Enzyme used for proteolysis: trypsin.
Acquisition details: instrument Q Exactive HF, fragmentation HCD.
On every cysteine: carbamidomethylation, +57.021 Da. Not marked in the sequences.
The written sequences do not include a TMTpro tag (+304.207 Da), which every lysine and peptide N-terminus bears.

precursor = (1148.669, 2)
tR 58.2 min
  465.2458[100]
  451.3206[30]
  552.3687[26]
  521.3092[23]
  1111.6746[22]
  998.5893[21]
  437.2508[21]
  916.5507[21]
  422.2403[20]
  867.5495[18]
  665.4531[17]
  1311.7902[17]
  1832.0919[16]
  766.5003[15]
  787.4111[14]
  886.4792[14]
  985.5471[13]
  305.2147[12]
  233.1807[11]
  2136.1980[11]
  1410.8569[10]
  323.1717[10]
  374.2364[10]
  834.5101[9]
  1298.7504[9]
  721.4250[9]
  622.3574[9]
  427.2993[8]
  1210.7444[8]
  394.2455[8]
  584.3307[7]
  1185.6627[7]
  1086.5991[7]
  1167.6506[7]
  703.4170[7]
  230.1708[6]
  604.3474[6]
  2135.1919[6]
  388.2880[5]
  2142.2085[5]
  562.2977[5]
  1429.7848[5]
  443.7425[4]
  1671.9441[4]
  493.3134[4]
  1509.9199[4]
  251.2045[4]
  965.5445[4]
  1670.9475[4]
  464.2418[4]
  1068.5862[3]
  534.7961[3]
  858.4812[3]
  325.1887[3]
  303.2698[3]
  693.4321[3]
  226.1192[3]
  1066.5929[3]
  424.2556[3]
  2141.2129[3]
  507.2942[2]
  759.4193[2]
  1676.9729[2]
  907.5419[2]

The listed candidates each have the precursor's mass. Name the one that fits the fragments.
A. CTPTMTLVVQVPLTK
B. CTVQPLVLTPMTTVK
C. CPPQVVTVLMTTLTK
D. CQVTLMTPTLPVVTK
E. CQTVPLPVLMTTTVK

Result: C, CPPQVVTVLMTTLTK. Ion matches (b and y): 6 for A, 4 for B, 22 for C, 5 for D and 4 for E.

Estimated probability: 0.99
Annotation:
b1	465.2458
y1	451.3206
y2	552.3687
internal PPQVV	521.3092
y7	1111.6746
y6	998.5893
a1	437.2508
y14 2+	916.5507
internal PPQV	422.2403
y5	867.5495
y3	665.4531
y9	1311.7902
y14	1832.0919
y4	766.5003
b4	787.4111
b5	886.4792
b6	985.5471
whole tag	305.2147
y10	1410.8569
internal PPQ	323.1717
b9	1298.7504
internal PPQVVT	622.3574
y8	1210.7444
b8	1185.6627
b7	1086.5991
b8-H2O	1167.6506
b2	562.2977
b10	1429.7848
y11	1509.9199
b7-H2O	1068.5862
a5	858.4812
internal PQV	325.1887
internal PQ	226.1192
internal PQVV	424.2556
a4	759.4193
y14-H2O 2+	907.5419